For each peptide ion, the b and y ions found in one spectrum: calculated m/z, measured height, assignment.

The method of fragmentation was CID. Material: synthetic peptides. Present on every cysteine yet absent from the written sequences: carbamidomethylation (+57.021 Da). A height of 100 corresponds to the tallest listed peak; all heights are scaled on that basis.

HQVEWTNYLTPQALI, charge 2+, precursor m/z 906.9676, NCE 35
{316.223, 1} (y(3))
{365.193, 1} (b(3))
{444.282, 1} (y(4))
{494.236, 4} (b(4))
{541.334, 60} (y(5))
{636.804, 1} (b(10)++)
{642.382, 30} (y(6))
{680.315, 5} (b(5))
{749.360, 3} (b(12)++)
{755.466, 7} (y(7))
{781.363, 3} (b(6))
{784.878, 63} (b(13)++)
{841.420, 46} (b(14)++)
{895.406, 1} (b(7))
{918.529, 1} (y(8))
{1032.572, 3} (y(9))
{1058.469, 10} (b(8))
{1133.620, 4} (y(10))
{1171.553, 45} (b(9))
{1272.601, 100} (b(10))
{1319.699, 2} (y(11))
{1369.654, 1} (b(11))
{1448.742, 1} (y(12))
{1497.712, 2} (b(12))
{1568.749, 1} (b(13))

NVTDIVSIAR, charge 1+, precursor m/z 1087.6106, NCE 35
{315.166, 1} (b(3))
{359.240, 1} (y(3))
{430.193, 3} (b(4))
{446.272, 3} (y(4))
{543.277, 5} (b(5))
{545.341, 3} (y(5))
{642.346, 4} (b(6))
{658.425, 100} (y(6))
{729.378, 2} (b(7))
{773.452, 6} (y(7))
{842.462, 2} (b(8))
{874.499, 2} (y(8))
{913.499, 1} (b(9))
{973.568, 2} (y(9))

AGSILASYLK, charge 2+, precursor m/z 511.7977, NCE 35
{147.113, 2} (y(1))
{216.098, 5} (b(3))
{260.197, 6} (y(2))
{291.168, 1} (y(5)++)
{329.182, 13} (b(4))
{347.710, 1} (y(6)++)
{404.252, 1} (y(7)++)
{423.260, 13} (y(3))
{442.266, 29} (b(5))
{447.768, 12} (y(8)++)
{476.279, 1} (y(9)++)
{510.292, 1} (y(4))
{581.329, 80} (y(5))
{600.335, 5} (b(7))
{694.413, 100} (y(6))
{763.398, 3} (b(8))
{807.497, 10} (y(7))
{876.483, 13} (b(9))
{894.529, 9} (y(8))
{951.551, 2} (y(9))

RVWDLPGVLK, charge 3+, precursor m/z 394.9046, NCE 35
{147.113, 4} (y(1))
{180.136, 1} (y(3)++)
{221.632, 2} (b(3)++)
{256.177, 2} (b(2))
{257.173, 70} (y(5)++)
{260.197, 1} (y(2))
{279.145, 2} (b(4)++)
{313.715, 4} (y(6)++)
{335.687, 33} (b(5)++)
{359.265, 3} (y(3))
{371.229, 2} (y(7)++)
{384.214, 9} (b(6)++)
{412.724, 1} (b(7)++)
{416.287, 14} (y(4))
{442.256, 1} (b(3))
{462.259, 2} (b(8)++)
{464.269, 1} (y(8)++)
{513.340, 100} (y(5))
{518.801, 4} (b(9)++)
{557.283, 63} (b(4))
{626.424, 2} (y(6))
{670.367, 38} (b(5))
{741.451, 1} (y(7))
{767.420, 1} (b(6))
{824.441, 1} (b(7))
{923.510, 1} (b(8))

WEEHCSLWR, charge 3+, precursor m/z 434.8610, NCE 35
{175.119, 40} (y(1))
{181.103, 2} (y(2)++)
{237.645, 8} (y(3)++)
{281.161, 2} (y(4)++)
{291.619, 2} (b(4)++)
{316.129, 12} (b(2))
{361.176, 100} (y(5)++)
{361.198, 100} (y(2))
{415.150, 9} (b(6)++)
{445.172, 3} (b(3))
{471.692, 5} (b(7)++)
{474.282, 17} (y(3))
{494.227, 71} (y(7)++)
{558.748, 83} (y(8)++)
{561.314, 19} (y(4))
{582.231, 18} (b(4))
{721.345, 10} (y(5))
{742.261, 3} (b(5))
{829.293, 1} (b(6))
{858.404, 1} (y(6))

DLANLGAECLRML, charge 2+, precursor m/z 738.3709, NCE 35
{229.118, 5} (b(2))
{263.142, 11} (y(2))
{300.155, 5} (b(3))
{411.204, 2} (y(6)++)
{414.198, 11} (b(4))
{419.243, 36} (y(3))
{446.723, 1} (y(7)++)
{475.233, 3} (y(8)++)
{527.282, 38} (b(5))
{531.775, 3} (y(9)++)
{532.328, 14} (y(4))
{584.304, 10} (b(6))
{588.797, 9} (y(10)++)
{607.303, 83} (b(11)++)
{624.315, 29} (y(11)++)
{655.341, 15} (b(7))
{672.824, 65} (b(12)++)
{680.857, 18} (y(12)++)
{692.358, 33} (y(5))
{784.384, 7} (b(8))
{821.401, 36} (y(6))
{892.438, 24} (y(7))
{944.414, 5} (b(9))
{949.459, 100} (y(8))
{1057.498, 19} (b(10))
{1062.543, 20} (y(9))
{1176.586, 12} (y(10))
{1213.599, 43} (b(11))
{1247.624, 5} (y(11))
{1344.640, 2} (b(12))
{1360.708, 1} (y(12))

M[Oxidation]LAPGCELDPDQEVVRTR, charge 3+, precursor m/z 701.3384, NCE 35
{261.127, 32} (b(2))
{266.172, 1} (y(4)++)
{276.167, 1} (y(2))
{315.706, 1} (y(5)++)
{332.164, 43} (b(3))
{380.227, 1} (y(6)++)
{429.217, 1} (b(4))
{432.268, 1} (y(3))
{444.257, 5} (y(7)++)
{486.238, 1} (b(5))
{501.770, 1} (y(8)++)
{531.336, 1} (y(4))
{550.296, 19} (y(9)++)
{607.810, 4} (y(10)++)
{630.405, 1} (y(5))
{646.269, 1} (b(6))
{664.352, 3} (y(11)++)
{728.873, 4} (y(12)++)
{759.447, 1} (y(6))
{775.311, 1} (b(7))
{808.888, 2} (y(13)++)
{837.399, 10} (y(14)++)
{888.395, 7} (b(8))
{913.924, 1} (b(16)++)
{921.444, 100} (y(16)++)
{964.448, 1} (b(17)++)
{977.986, 6} (y(17)++)
{1003.422, 5} (b(9))
{1099.585, 13} (y(9))
{1100.475, 7} (b(10))
{1215.502, 1} (b(11))
{1327.696, 1} (y(11))
{1472.603, 1} (b(13))

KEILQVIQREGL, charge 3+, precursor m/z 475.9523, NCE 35
{132.102, 1} (y(1))
{186.118, 1} (b(3)++)
{189.123, 3} (y(2))
{258.145, 1} (b(2))
{301.666, 7} (y(5)++)
{306.689, 15} (b(5)++)
{318.166, 3} (y(3))
{356.224, 28} (b(6)++)
{358.208, 42} (y(6)++)
{371.229, 4} (b(3))
{407.743, 12} (y(7)++)
{412.766, 76} (b(7)++)
{471.772, 1} (y(8)++)
{484.313, 6} (b(4))
{528.314, 2} (y(9)++)
{554.846, 11} (b(9)++)
{602.326, 100} (y(5))
{612.372, 27} (b(5))
{619.367, 11} (b(10)++)
{647.878, 31} (b(11)++)
{711.440, 66} (b(6))
{715.410, 29} (y(6))
{814.478, 8} (y(7))
{824.524, 4} (b(7))

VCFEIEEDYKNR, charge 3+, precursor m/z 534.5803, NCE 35
{175.119, 1} (y(1))
{209.132, 1} (y(3)++)
{260.106, 11} (b(2))
{289.162, 1} (y(2))
{290.664, 2} (y(4)++)
{348.177, 1} (y(5)++)
{407.175, 1} (b(3))
{412.698, 2} (y(6)++)
{417.257, 1} (y(3))
{477.220, 2} (y(7)++)
{580.320, 1} (y(4))
{598.283, 9} (y(9)++)
{649.301, 1} (b(5))
{671.817, 100} (y(10)++)
{695.347, 1} (y(5))
{714.311, 1} (b(11)++)
{751.833, 22} (y(11)++)
{778.344, 1} (b(6))
{824.390, 1} (y(6))
{907.387, 1} (b(7))
{953.432, 1} (y(7))
{1022.414, 1} (b(8))
{1066.516, 1} (y(8))
{1185.477, 1} (b(9))
{1195.559, 1} (y(9))

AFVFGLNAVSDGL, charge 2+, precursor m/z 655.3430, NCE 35
{189.123, 2} (y(2))
{219.113, 7} (b(2))
{304.150, 5} (y(3))
{318.181, 17} (b(3))
{391.182, 49} (y(4))
{465.250, 12} (b(4))
{490.251, 23} (y(5))
{522.271, 4} (b(5))
{561.288, 27} (y(6))
{635.355, 100} (b(6))
{675.331, 77} (y(7))
{749.398, 23} (b(7))
{788.415, 4} (y(8))
{820.435, 22} (b(8))
{845.436, 28} (y(9))
{919.504, 86} (b(9))
{992.505, 32} (y(10))
{1006.536, 8} (b(10))
{1091.573, 1} (y(11))
{1121.563, 6} (b(11))
{1178.584, 8} (b(12))
{1238.642, 1} (y(12))

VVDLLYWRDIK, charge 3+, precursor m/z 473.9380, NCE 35
{147.113, 1} (y(1))
{199.144, 5} (b(2))
{260.197, 6} (y(2))
{266.166, 1} (y(4)++)
{314.171, 1} (b(3))
{359.206, 1} (y(5)++)
{375.224, 1} (y(3))
{427.255, 1} (b(4))
{440.737, 1} (y(6)++)
{497.279, 1} (y(7)++)
{523.295, 1} (b(8)++)
{531.325, 1} (y(4))
{540.339, 1} (b(5))
{553.821, 3} (y(8)++)
{580.809, 8} (b(9)++)
{611.335, 100} (y(9)++)
{637.351, 1} (b(10)++)
{660.869, 12} (y(10)++)
{703.403, 1} (b(6))
{717.404, 1} (y(5))
{880.468, 1} (y(6))
{889.482, 1} (b(7))
{1045.583, 1} (b(8))
{1160.610, 1} (b(9))

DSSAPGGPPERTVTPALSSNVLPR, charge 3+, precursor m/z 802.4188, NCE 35
{272.172, 11} (y(2))
{290.098, 1} (b(3))
{343.203, 6} (y(6)++)
{361.135, 4} (b(4))
{385.256, 6} (y(3))
{443.261, 4} (y(8)++)
{458.188, 3} (b(5))
{478.780, 2} (y(9)++)
{484.324, 5} (y(4))
{515.210, 4} (b(6))
{526.244, 3} (b(11)++)
{527.306, 27} (y(10)++)
{572.231, 5} (b(7))
{576.768, 5} (b(12)++)
{577.830, 22} (y(11)++)
{598.367, 10} (y(5))
{626.302, 13} (b(13)++)
{627.364, 2} (y(12)++)
{669.284, 7} (b(8))
{676.826, 34} (b(14)++)
{685.399, 14} (y(6))
{725.352, 7} (b(15)++)
{760.871, 19} (b(16)++)
{766.337, 52} (b(9))
{772.431, 53} (y(7))
{817.413, 16} (b(17)++)
{820.460, 7} (y(15)++)
{860.929, 10} (b(18)++)
{885.515, 15} (y(8))
{895.379, 11} (b(10))
{904.445, 7} (b(19)++)
{917.513, 23} (y(17)++)
{956.552, 9} (y(9))
{961.466, 6} (b(20)++)
{974.534, 11} (y(19)++)
{1011.000, 15} (b(21)++)
{1023.061, 100} (y(20)++)
{1051.480, 3} (b(11))
{1053.605, 39} (y(10))
{1058.579, 22} (y(21)++)
{1067.542, 58} (b(22)++)
{1102.095, 6} (y(22)++)
{1116.069, 12} (b(23)++)
{1145.611, 3} (y(23)++)
{1152.528, 5} (b(12))
{1154.653, 22} (y(11))
{1251.596, 9} (b(13))
{1253.721, 1} (y(12))
{1352.644, 10} (b(14))
{1354.769, 1} (y(13))
{1520.734, 1} (b(16))